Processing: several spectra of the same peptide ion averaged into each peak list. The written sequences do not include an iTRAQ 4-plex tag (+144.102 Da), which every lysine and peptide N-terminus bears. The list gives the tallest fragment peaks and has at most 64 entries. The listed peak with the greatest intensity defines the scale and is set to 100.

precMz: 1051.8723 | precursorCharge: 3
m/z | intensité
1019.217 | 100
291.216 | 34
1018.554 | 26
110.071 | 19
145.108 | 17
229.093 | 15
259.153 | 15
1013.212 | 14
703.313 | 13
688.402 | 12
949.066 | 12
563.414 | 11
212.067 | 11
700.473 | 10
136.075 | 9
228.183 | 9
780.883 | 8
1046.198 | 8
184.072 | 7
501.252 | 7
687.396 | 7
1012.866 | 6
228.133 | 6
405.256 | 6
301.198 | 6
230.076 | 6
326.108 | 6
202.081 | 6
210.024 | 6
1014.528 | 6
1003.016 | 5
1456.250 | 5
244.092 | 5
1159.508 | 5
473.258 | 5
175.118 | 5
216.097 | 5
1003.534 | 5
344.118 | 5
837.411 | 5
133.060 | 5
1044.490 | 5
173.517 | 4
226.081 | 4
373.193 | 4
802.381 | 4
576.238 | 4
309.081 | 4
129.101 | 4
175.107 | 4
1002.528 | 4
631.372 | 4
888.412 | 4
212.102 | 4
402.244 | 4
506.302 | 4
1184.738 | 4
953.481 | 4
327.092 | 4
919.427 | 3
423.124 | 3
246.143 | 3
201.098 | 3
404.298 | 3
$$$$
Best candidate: NNQSDVQNDKELS(ph)EGTLNVHKK
Confidence: 85%
Alternative assignments: NNQSDVQNDKELSEGT(ph)LNVHKK (confidence 10%)
Elemental formula: C118[13C]12H218N37[15N]4O47P; Monoisotopic mass: 3152.5950 Da; Share of listed intensity explained: 55%; Backbone bonds with an ion: 13 of 21
Peaks accounted for, assuming the first: 110.071 = imm(H) | 145.108 = intact tag | 202.081 = internal-ND-CO | 216.097 = internal-QS | 228.133 = internal-VQ | 230.076 = internal-ND | 259.153 = b1 | 291.216 = y1 | 373.193 = b2 | 402.244 = internal-KE | 473.258 = a3 | 501.252 = b3 | 563.414 = y2 | 700.473 = y3 | 703.313 = b5 | 780.883 = b11 2+ | 802.381 = b6 | 837.411 = b12 2+ | 949.066 = y13-H3PO4 2+ | 1019.217 = precursor-H3PO4 3+ | 1044.490 = b8 | 1046.198 = precursor-NH3 3+ | 1159.508 = b9 | 1184.738 = y8

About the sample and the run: Organism: Plasmodium falciparum. Peptide fragmentation: HCD.